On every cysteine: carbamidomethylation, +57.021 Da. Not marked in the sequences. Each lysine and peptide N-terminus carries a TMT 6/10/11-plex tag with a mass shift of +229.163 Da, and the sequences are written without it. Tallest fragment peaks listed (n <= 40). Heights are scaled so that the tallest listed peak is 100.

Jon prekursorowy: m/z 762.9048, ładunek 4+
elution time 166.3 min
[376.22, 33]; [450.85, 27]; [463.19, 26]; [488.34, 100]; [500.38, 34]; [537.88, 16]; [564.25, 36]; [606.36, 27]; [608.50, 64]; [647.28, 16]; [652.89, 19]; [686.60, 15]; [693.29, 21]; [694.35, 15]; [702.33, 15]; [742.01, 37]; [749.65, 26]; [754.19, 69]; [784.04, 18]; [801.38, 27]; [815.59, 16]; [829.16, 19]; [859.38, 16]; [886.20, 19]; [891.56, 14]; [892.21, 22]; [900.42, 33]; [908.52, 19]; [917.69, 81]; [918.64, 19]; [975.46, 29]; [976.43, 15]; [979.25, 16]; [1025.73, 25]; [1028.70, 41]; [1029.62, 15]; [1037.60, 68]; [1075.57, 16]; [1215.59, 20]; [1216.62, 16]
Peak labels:
y1 376.22
b6(2+) 450.85
y2 463.19
y7(2+) 488.34
b7(2+) 500.38
y8(2+) 537.88
y3 564.25
b9(2+) 608.50
y10(2+) 652.89
y4 693.29
b4 702.33
b12(2+) 742.01
y12(2+) 784.04
b5 801.38
b13(2+) 815.59
b6 900.42
y15-H2O(2+) 908.52
y15(2+) 917.69
y7 975.46
y7+i 976.43
y17(2+) 1025.73
b17-H2O(2+) 1028.70
b17(2+) 1037.60
b9 1215.59
b9+i 1216.62
Sequence: ETELVVVDTPGIFDTEVPNAETSK [confident]
PTMs: only the fixed ones
Molecular formula: C129[13C]8H220N28[15N]2O47
Monoisotopic mass: 3047.5956 Da
Mass error: -1.8 ppm
Explained intensity: 72%
Backbone bonds with an ion: 14 of 23
Protein match: GTPase IMAP family member 4 (GIMAP4, Q9NUV9)
Taxon: Homo sapiens
Precursor neutral mass: 3047.590 Da
Order not fixed by the main ion series: E1-L4, D8-T9, P10-I12, T15-E16, P18-A20

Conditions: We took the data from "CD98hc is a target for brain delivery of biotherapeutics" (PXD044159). Species: Homo sapiens. Digestion: trypsin. These are CID spectra acquired on Orbitrap Fusion. Fragment masses are of low resolution, good to about 0.5 m/z.